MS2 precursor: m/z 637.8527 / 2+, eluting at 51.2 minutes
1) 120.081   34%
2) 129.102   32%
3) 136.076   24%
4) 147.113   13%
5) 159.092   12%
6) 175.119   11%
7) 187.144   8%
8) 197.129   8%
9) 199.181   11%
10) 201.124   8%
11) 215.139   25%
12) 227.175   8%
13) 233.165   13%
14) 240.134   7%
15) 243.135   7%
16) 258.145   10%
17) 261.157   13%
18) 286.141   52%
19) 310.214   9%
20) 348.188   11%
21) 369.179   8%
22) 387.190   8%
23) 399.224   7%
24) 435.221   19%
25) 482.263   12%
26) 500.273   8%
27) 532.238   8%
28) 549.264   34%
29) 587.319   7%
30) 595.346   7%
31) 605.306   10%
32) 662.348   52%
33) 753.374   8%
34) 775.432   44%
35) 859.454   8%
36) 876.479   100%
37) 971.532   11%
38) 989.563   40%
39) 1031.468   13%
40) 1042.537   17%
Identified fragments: none
What it could be: unidentified

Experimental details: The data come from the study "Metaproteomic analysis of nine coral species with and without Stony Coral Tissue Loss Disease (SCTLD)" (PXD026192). Sample conditions: organism: Pseudodiploria strigosa; material: coral nubbin (tissue with skeleton). The proteins were cleaved with trypsin. Spectra were acquired on Orbitrap Fusion Lumos.